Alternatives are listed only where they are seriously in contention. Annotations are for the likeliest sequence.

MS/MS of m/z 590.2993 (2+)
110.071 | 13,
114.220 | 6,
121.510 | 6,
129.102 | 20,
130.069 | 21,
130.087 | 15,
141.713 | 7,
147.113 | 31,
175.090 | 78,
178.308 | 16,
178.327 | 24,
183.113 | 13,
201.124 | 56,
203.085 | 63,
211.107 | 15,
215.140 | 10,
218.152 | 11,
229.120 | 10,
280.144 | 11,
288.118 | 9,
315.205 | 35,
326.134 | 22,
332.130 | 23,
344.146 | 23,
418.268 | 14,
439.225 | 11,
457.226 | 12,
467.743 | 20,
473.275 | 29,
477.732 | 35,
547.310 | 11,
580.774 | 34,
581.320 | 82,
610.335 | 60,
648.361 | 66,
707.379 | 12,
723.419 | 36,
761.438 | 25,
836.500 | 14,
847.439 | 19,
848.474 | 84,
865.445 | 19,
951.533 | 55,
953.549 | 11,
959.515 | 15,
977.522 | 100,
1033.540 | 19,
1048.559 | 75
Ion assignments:
147.113  y1 +K
418.268  y4 +GTL
547.310  y5 +E
648.361  y6 +T
761.438  y7 +I
848.474  y8 +S
977.522  y9 +E
1048.559  y10 +A
203.085  b2 +MA
332.130  b3 +E
129.102  y1-H2O
130.087  y1-NH3
959.515  y9-H2O
175.090  a2
183.113  internal SI-H2O
201.124  internal SI
215.140  internal IT
288.118  internal AES
First choice: MAESITEGTLK 0.99
Molecular formula: C49H86N12O19S
Calculated mass: 1178.5853 Da
Precursor error: -1.1 ppm
Intensity explained: 51%
Cleavages seen: 8 of 10
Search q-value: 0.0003
Neutral mass: 1178.584 Da
Termini: one end was not made by the enzyme

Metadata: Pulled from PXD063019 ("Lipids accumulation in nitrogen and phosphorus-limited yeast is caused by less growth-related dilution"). Species listed for the study: Yarrowia lipolytica and Rhodotorula toruloides. Experimental condition: strain: IFO0880; material: cells; method: label-free data-dependent acquisition, Orbitrap Fusion Lumos. Cleavage enzyme: trypsin. Dissociation method: HCD.